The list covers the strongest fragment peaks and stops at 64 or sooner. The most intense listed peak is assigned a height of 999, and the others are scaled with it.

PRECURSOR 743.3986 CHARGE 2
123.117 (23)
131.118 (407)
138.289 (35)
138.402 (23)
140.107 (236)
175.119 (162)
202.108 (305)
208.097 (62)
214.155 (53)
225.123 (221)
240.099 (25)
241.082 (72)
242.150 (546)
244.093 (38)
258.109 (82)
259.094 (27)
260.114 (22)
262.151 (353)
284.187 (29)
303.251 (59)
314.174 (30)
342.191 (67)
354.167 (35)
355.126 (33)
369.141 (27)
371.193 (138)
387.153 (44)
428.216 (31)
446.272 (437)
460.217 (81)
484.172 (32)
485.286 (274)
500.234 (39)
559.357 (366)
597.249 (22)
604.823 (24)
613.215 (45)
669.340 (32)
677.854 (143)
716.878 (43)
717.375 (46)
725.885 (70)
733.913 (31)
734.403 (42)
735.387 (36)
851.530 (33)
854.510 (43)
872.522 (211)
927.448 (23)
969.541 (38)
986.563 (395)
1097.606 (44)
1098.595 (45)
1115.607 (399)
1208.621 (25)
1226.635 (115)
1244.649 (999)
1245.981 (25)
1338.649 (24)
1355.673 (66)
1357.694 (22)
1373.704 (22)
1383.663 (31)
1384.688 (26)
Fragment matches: 1244.649 = y9, 242.150 = b2, 446.272 = y3, 1115.607 = y8, 986.563 = y7, 559.357 = y4, 262.151 = y2, 225.123 = b2-NH3, 872.522 = y6, 175.119 = y1, 677.854 = y10-H2O++, 371.193 = b3, 1226.635 = y9-H2O, 258.109 = internal QE, 241.082 = internal EE-H2O, 1355.673 = y10-NH3, 214.155 = a2, 1097.606 = y8-H2O, 387.153 = internal QEE, 854.510 = y6-H2O, 500.234 = b4, 244.093 = internal EN, 969.541 = y7-NH3, 354.167 = b3-NH3, 428.216 = internal NEK(+56.03), 314.174 = internal EK(+56.03), 369.141 = internal QEE-H2O, 259.094 = internal EE, 240.099 = internal QE-H2O, 927.448 = b7, 597.249 = b5-NH3
Putative IDs: {"LQEENEK(+56.03)LK(+56.03)SR": "90%"}
Mass error: -0.6 ppm; Explained intensity: 69%; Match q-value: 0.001; Taxon: Homo sapiens; Precursor neutral mass: 1484.783 Da; Order not fixed by the main ion series: L1-Q2, E6-K7

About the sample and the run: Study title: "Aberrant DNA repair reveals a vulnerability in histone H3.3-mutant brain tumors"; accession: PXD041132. organism=Homo sapiens. Experimental condition: strain: U2OS; material: cells (histone gel bands from total extract). Proteolytic enzyme: trypsin. Acquisition: HCD on Q Exactive HF.